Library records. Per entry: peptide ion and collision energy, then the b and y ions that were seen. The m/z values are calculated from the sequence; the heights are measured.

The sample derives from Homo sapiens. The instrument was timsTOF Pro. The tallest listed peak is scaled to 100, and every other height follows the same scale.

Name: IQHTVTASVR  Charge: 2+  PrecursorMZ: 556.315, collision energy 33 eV
480.257 = 35 "b4", 533.304 = 75 "y5", 632.373 = 43 "y6", 733.420 = 34 "y7", 870.479 = 100 "y8"

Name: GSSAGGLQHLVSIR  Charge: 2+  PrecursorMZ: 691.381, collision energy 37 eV
375.235 = 35 "y3", 417.173 = 53 "b6", 474.303 = 40 "y4", 587.388 = 43 "y5", 658.315 = 58 "b8", 724.446 = 100 "y6", 795.374 = 27 "b9", 852.505 = 35 "y7", 908.458 = 19 "b10", 965.589 = 23 "y8",
1007.527 = 24 "b11", 1022.611 = 14 "y9", 1079.632 = 33 "y10"

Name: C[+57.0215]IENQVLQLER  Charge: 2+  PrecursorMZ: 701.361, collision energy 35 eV
274.122 = 22 "b2", 304.162 = 61 "y2", 403.165 = 83 "b3", 417.246 = 70 "y3", 517.208 = 34 "b4", 545.304 = 48 "y4", 645.266 = 43 "b5", 658.388 = 100 "y5", 744.334 = 46 "b6", 757.457 = 65 "y6",
857.419 = 39 "b7", 885.515 = 17 "y7", 985.477 = 51 "b8", 999.558 = 35 "y8", 1128.601 = 61 "y9"

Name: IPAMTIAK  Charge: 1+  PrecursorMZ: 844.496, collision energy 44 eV
211.144 = 35 "b2", 432.282 = 29 "y4", 514.269 = 41 "b5", 563.322 = 100 "y5", 627.353 = 49 "b6", 698.391 = 22 "b7", 731.412 = 30 "y7"

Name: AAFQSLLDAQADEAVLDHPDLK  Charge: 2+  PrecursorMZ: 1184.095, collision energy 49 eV
260.197 = 99 "y2", 472.277 = 48 "y4", 505.241 = 65 "b5", 609.336 = 55 "y5", 618.325 = 87 "b6", 724.362 = 100 "y6", 731.409 = 22 "b7", 837.446 = 58 "y7", 846.436 = 63 "b8", 917.473 = 57 "b9",
1007.552 = 55 "y9", 1116.568 = 32 "b11", 1136.595 = 19 "y10", 1251.622 = 48 "y11", 1431.675 = 58 "b14", 1521.754 = 8 "y14", 1530.743 = 80 "b15"

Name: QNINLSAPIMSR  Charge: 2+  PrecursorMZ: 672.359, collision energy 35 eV
243.109 = 48 "b2", 393.191 = 30 "y3", 470.236 = 47 "b4", 506.276 = 76 "y4", 603.328 = 100 "y5", 674.365 = 52 "y6", 761.397 = 71 "y7", 874.482 = 42 "y8", 988.524 = 49 "y9", 1101.609 = 67 "y10"

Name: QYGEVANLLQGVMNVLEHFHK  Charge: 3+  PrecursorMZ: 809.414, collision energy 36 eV
431.240 = 68 "y3", 478.193 = 59 "b4", 568.299 = 22 "y4", 655.837 = 81 "y11 2+", 776.409 = 20 "y13 2+", 810.426 = 42 "y6", 875.426 = 57 "b8", 889.972 = 100 "y15 2+", 909.494 = 52 "y7", 925.491 = 56 "y16 2+",
975.025 = 49 "y17 2+", 1023.537 = 38 "y8", 1068.057 = 45 "y19 2+", 1149.589 = 90 "y20 2+", 1154.578 = 76 "y9", 1253.646 = 23 "y10", 1310.667 = 40 "y11", 1438.726 = 22 "y12", 1664.894 = 6 "y14"

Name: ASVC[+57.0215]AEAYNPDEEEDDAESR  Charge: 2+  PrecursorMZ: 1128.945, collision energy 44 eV
391.194 = 46 "y3", 618.255 = 100 "b6", 689.292 = 79 "b7", 692.285 = 55 "y6", 821.327 = 43 "y7", 852.356 = 65 "b8", 950.370 = 81 "y8", 966.399 = 96 "b9", 1194.439 = 43 "y10", 1291.492 = 51 "y11",
1405.535 = 46 "y12", 1568.598 = 81 "y13", 1639.635 = 64 "y14", 1680.633 = 68 "b15"

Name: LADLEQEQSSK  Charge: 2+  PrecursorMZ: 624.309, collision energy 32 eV
300.155 = 100 "b3", 321.177 = 86 "y3", 578.278 = 78 "y5", 706.337 = 82 "y6", 835.379 = 99 "y7", 927.442 = 38 "b8", 948.463 = 93 "y8", 1063.490 = 57 "y9", 1134.527 = 60 "y10"

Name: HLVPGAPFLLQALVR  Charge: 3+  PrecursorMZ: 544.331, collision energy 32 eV
274.187 = 56 "y2", 350.219 = 42 "b3", 350.229 = 68 "y6 2+", 447.271 = 30 "b4", 458.309 = 57 "y4", 504.293 = 32 "b5", 575.330 = 100 "b6", 586.367 = 51 "y5", 699.451 = 72 "y6", 812.535 = 52 "y7",
819.451 = 39 "b8", 932.535 = 32 "b9", 959.604 = 23 "y8", 1056.656 = 18 "y9"

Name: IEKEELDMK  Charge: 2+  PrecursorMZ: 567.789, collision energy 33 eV
278.153 = 44 "y2", 500.271 = 17 "b4", 506.264 = 67 "y4", 629.314 = 43 "b5", 635.307 = 48 "y5", 764.349 = 35 "y6", 857.425 = 54 "b7", 892.444 = 100 "y7", 988.466 = 28 "b8", 1021.487 = 36 "y8"

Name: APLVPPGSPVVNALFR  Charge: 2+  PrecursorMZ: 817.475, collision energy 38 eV
282.181 = 76 "b3", 381.250 = 27 "b4", 478.302 = 32 "b5", 719.409 = 79 "b8", 719.420 = 33 "y6", 818.488 = 41 "y7", 915.530 = 36 "b10", 915.541 = 18 "y8", 1156.647 = 50 "y11", 1253.700 = 100 "y12",
1312.762 = 24 "b14"

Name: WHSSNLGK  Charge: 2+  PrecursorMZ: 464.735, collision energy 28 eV
317.218 = 67 "y3", 324.146 = 94 "b2", 411.178 = 10 "b3", 431.261 = 79 "y4", 518.293 = 100 "y5", 605.325 = 79 "y6", 612.253 = 91 "b5", 725.337 = 93 "b6", 742.384 = 54 "y7", 782.358 = 73 "b7"

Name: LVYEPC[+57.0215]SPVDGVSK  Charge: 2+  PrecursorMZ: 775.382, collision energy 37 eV
376.223 = 77 "b3", 505.262 = 100 "y5", 701.383 = 98 "y7", 762.349 = 98 "b6", 788.415 = 59 "y8", 1045.498 = 40 "y10", 1045.502 = 18 "b9", 1174.541 = 40 "y11"